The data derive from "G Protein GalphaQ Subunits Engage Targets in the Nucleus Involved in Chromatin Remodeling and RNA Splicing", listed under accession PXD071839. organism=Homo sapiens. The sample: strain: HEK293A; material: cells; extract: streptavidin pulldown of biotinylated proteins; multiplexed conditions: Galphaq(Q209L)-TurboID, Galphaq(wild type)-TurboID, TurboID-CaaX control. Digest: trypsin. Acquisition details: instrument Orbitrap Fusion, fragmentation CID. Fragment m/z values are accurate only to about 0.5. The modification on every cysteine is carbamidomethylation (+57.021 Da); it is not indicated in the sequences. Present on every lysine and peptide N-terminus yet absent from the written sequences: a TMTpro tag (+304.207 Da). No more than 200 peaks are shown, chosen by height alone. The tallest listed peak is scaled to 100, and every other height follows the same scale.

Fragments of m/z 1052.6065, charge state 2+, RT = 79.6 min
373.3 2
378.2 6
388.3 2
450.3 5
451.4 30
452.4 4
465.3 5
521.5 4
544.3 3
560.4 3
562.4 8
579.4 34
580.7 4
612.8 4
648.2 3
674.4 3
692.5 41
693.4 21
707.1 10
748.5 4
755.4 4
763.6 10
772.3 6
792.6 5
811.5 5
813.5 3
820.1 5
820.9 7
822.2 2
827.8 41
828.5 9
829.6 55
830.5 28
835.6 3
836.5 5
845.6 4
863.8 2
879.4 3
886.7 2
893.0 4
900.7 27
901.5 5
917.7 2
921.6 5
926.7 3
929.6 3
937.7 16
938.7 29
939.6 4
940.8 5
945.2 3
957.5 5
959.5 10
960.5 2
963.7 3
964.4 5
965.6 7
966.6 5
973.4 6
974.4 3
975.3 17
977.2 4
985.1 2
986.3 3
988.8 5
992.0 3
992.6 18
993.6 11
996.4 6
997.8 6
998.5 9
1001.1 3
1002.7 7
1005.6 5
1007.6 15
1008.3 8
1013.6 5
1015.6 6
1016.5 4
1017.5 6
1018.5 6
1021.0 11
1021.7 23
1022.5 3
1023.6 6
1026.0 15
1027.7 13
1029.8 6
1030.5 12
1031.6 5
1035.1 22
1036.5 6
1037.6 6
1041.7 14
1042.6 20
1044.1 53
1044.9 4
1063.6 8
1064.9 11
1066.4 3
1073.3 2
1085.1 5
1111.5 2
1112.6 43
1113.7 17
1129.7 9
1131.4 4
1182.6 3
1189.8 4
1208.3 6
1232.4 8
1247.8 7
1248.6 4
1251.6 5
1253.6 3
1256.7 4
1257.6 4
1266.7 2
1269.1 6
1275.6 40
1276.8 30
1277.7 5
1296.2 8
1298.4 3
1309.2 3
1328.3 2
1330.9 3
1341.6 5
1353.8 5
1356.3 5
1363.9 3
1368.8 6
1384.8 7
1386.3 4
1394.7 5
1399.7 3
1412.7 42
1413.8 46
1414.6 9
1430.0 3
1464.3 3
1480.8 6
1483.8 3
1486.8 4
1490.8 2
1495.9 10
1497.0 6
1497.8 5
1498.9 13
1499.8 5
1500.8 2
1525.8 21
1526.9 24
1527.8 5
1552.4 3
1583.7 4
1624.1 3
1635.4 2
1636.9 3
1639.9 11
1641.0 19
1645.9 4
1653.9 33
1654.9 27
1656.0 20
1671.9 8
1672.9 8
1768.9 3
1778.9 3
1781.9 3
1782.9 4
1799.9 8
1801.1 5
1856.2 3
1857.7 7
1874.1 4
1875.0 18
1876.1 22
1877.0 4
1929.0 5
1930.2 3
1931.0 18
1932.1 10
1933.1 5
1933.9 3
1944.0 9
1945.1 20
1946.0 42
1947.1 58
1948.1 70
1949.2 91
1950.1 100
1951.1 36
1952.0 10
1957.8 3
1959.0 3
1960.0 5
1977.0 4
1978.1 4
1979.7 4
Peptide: CGSKAYHLQK
Estimated probability: 99%
Elemental formula: C75[13C]21H157N19[15N]6O24S; Calculated monoisotopic mass: 2103.2081 Da; Error: -4.6 ppm; Intensity explained: 35%; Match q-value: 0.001; Taxon: Homo sapiens; Observed mass: 2103.198 Da; Order not fixed by the main ion series: G2-S3
Assigned peaks: 451.4: y1, 452.4: y1 isotope, 465.3: b1, 562.4: y2-17, 579.4: y2, 692.5: y3, 693.4: y3 isotope, 707.1: b7^2, 763.6: b8^2, 827.8: b9^2, 829.6: y4, 830.5: y4 isotope, 992.6: y5, 993.6: y5 isotope, 1013.6: a4, 1023.6: b4-18, 1041.7: b4, 1044.1: p-18^2, 1063.6: y6, 1112.6: b5, 1113.7: b5 isotope, 1275.6: b6, 1276.8: b6 isotope, 1412.7: b7, 1413.8: b7 isotope, 1495.9: y7, 1497.0: y7 isotope, 1525.8: b8, 1526.9: b8 isotope, 1636.9: b9-17, 1639.9: y9, 1653.9: b9, 1654.9: b9 isotope